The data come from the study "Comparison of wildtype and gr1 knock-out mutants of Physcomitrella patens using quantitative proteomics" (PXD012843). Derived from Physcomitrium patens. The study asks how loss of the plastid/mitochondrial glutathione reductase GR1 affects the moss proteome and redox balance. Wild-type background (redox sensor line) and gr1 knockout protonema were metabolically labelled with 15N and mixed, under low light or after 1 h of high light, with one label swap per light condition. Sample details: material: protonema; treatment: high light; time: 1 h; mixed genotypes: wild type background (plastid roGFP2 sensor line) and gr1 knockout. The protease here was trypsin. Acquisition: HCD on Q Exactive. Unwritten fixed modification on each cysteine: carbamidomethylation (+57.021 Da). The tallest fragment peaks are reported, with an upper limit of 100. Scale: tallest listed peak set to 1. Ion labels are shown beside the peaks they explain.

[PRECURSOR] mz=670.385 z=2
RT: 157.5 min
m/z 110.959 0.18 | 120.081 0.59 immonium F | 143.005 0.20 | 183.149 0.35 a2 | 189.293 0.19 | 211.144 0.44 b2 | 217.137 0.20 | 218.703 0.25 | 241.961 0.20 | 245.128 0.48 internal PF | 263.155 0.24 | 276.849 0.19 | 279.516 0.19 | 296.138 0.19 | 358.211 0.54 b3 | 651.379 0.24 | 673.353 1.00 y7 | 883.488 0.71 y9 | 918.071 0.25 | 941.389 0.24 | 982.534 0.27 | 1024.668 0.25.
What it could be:
* LPFVPIPGDGLSK | fairly high
Chemical formula: C64H102N14O17
Calculated monoisotopic mass: 1338.7547 Da
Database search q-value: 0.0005
Protein match: NAD-dependent epimerase/dehydratase domain-containing protein (LOC112291441, A9SHF0)
Location: 245-257
Neutral mass: 1338.755 Da